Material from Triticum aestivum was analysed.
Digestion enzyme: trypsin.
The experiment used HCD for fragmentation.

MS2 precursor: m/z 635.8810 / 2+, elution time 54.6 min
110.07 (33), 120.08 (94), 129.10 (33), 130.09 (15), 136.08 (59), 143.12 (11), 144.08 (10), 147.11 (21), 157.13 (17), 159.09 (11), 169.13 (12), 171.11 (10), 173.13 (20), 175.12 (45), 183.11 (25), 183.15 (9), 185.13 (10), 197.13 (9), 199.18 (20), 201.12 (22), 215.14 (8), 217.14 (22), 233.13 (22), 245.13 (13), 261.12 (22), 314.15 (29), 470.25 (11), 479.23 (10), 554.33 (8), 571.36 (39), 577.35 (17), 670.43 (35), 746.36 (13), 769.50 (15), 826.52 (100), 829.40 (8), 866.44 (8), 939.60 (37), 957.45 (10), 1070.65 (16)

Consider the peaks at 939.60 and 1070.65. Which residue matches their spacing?
The gap is 131.05, which matches methionine (M), residue mass 131.04.

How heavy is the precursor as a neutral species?
1269.747 Da, obtained as 2 × (m/z − 1.00728).

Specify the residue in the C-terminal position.
R = arginine.

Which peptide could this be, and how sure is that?
VTMLGVVPSIVR
Probability correct: 99%

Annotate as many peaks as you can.
  143.12 int. LG-CO
  169.13 int. VP-CO
  171.11 int. LG
  173.13 a2
  175.12 y1
  183.11 b2-H2O
  197.13 int. VP
  201.12 b2
  217.14 int. ML-CO
  245.13 int. ML
  314.15 b3-H2O
  554.33 y5-NH3
  571.36 y5
  577.35 y11-H2O(2+)
  670.43 y6
  769.50 y7
  826.52 y8
  939.60 y9
  1070.65 y10

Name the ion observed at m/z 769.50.
Peak at m/z 769.50, assigned y7: the last 7 residues (VVPSIVR), charge 1+.